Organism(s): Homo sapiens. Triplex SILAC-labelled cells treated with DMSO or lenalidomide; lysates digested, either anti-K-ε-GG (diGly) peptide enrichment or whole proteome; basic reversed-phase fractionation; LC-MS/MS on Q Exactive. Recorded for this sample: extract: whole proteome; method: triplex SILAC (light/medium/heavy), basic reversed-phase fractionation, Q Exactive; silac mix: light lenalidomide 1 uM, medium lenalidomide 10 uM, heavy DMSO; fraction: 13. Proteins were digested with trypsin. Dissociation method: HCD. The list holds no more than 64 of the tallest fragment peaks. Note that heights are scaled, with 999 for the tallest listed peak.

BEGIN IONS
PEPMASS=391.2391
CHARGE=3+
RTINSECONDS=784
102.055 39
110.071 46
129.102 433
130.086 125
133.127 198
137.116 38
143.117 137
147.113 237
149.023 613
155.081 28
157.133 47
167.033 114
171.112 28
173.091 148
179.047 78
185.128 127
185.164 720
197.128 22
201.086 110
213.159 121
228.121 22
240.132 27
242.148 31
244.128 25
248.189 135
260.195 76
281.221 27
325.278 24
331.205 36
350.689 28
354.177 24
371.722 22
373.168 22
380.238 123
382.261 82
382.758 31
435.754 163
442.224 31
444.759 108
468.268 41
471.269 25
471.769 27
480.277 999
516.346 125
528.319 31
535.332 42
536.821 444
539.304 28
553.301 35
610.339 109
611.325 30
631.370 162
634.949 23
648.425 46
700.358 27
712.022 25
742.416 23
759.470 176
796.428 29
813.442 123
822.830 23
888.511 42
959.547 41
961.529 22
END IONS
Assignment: VIAEKDKQIK, high
PTMs: none | Molecular formula: C52H94N14O16 | Theoretical neutral mass: 1170.6972 Da | Precursor error: -1.5 ppm | Matched intensity: 66% | Bond coverage: 8 of 9 | Taxon: Homo sapiens
Annotation:
m/z 147.113: y1+
m/z 260.195: y2+
m/z 516.346: y4+
m/z 631.370: y5+
m/z 759.470: y6+
m/z 380.238: y6++
m/z 888.511: y7+
m/z 444.759: y7++
m/z 959.547: y8+
m/z 480.277: y8++
m/z 536.821: y9++
m/z 213.159: b2+
m/z 129.102: y1-H2O+
m/z 130.086: y1-NH3+
m/z 371.722: y6-NH3++
m/z 435.754: y7-H2O++
m/z 471.269: y8-H2O++
m/z 471.769: y8-NH3++
m/z 185.164: a2+
m/z 157.133: internal-IA-CO
m/z 173.091: internal-AE-CO
m/z 185.128: internal-IA
m/z 201.086: internal-AE
m/z 242.148: internal-QI
m/z 244.128: internal-KD
m/z 373.168: internal-EKD
m/z 102.055: E immonium